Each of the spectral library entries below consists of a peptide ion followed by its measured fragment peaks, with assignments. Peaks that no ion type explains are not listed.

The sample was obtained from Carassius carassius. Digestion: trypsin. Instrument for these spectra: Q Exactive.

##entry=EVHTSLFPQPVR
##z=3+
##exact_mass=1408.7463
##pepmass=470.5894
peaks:
<175.119, 0.19> (y1)
<197.129, 0.11> (internal-PV)
<226.119, 0.20> (internal-PQ)
<298.679, 0.23> (y5(2+))
<366.177, 0.08> (b3)
<371.239, 0.87> (y3)
<499.298, 0.07> (y4)
<536.245, 0.23> (b5-18)
<554.253, 0.06> (b5)
<596.351, 1.00> (y5)
<649.326, 0.31> (b6-18)
<667.336, 0.14> (b6)
<814.412, 0.17> (b7)
Match confidence: 99%

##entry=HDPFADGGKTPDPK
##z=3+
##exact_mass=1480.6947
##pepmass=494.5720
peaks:
<159.076, 0.10> (internal-AD-28)
<187.072, 0.07> (internal-AD)
<199.108, 0.07> (internal-TP)
<213.087, 0.08> (internal-DP)
<226.155, 0.21> (y2-18)
<244.166, 1.00> (y2)
<253.093, 0.78> (b2)
<296.125, 0.04> (internal-TPD-18)
<314.134, 0.04> (internal-TPD)
<431.194, 0.09> (internal-DPFA)
<497.214, 0.04> (b4)
<683.277, 0.04> (b6)
<797.318, 0.09> (b8)
<925.414, 0.04> (b9)
<1026.457, 0.20> (b10)
<1238.540, 0.39> (b12)
Match confidence: 99%